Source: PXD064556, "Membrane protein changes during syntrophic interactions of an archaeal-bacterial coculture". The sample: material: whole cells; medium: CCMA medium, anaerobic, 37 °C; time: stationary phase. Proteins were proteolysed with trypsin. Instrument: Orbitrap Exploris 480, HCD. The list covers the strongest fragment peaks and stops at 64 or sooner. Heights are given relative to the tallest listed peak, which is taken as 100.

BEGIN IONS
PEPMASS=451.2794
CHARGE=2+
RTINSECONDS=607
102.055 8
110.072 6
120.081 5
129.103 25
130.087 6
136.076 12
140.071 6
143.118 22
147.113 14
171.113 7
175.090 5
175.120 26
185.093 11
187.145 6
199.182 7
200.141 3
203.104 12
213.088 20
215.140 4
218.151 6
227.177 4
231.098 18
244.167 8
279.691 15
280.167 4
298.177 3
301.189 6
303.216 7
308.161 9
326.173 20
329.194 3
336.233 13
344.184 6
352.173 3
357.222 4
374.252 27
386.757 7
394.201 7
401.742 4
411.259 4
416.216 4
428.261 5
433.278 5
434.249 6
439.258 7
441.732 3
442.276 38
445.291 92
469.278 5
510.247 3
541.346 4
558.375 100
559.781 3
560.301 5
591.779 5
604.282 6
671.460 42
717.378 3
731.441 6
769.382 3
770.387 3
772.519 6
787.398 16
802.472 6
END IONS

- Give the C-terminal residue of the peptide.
  R = arginine.

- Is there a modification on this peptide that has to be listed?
  No modifications to list.

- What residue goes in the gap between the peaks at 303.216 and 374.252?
  They sit 71.036 apart, and that matches alanine (A) (residue mass 71.037).

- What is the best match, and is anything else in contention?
  ETILAAKR
Conf.: near certain

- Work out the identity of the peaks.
  - a1, 102.055
- y1, 175.120
- int TI-28, 187.145
- int IL-28, 199.182
- int AK, 200.141
- a2, 203.104
- b2-18, 213.088
- int TI, 215.140
- int IL, 227.177
- b2, 231.098
- y5^2+, 279.691
- y2, 303.216
- b3-18, 326.173
- y6^2+, 336.233
- b3, 344.184
- y3-17, 357.222
- y3, 374.252
- y7^2+, 386.757
- y4-17, 428.261
- b4-18, 439.258
- precursor-18^2+, 442.276
- y4, 445.291
- y5-17, 541.346
- y5, 558.375
- y6, 671.460

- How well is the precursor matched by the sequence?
  A theoretical m/z of 451.2769 puts the error at +5.5 ppm.